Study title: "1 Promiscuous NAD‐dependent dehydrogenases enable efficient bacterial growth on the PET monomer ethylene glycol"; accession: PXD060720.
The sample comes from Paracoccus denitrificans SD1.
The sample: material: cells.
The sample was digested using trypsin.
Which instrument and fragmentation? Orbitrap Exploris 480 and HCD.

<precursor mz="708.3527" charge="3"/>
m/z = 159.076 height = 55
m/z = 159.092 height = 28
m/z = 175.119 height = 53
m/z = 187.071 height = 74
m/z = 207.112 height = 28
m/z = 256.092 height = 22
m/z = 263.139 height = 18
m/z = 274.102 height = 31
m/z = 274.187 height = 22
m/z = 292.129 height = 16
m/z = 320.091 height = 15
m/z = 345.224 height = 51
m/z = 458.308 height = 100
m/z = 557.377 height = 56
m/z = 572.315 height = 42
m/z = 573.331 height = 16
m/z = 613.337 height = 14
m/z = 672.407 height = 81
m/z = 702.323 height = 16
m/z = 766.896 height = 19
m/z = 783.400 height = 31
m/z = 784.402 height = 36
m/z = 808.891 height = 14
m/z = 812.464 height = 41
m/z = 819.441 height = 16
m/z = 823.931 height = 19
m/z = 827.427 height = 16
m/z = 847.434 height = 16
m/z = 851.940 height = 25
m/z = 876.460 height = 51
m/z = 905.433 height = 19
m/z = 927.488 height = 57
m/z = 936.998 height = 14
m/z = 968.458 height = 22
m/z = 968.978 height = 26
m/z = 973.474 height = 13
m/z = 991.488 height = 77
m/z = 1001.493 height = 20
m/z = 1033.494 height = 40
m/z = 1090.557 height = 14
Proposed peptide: GESFGIKGEQVDGM(+15.99)DVLAVR (confidence 99%)
Modified residues: oxidation on M14 | Formula: C90H147N25O32S | Precursor mass error: -0.1 ppm | Intensity explained: 72% | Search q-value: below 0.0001 | Organism: Paracoccus denitrificans | Observed mass: 2122.036 Da | Stretches of unproven order: G1-E2, G5-I6, K7-E9
Assignments: 159.08 a2; 175.12 y1; 187.07 b2; 256.09 b3-H2O; 274.10 b3; 274.19 y2; 292.13 SFG internal; 320.09 DGM(+15.99) internal; 345.22 y3; 458.31 y4; 557.38 y5; 672.41 y6; 766.90 y14^2+; 812.46 y8-CH4SO; 819.44 y7; 851.94 y16^2+; 876.46 y8; 905.43 b9; 927.49 y9-CH4SO; 973.47 y9-H2O; 991.49 y9; 1033.49 b10; 1090.56 y10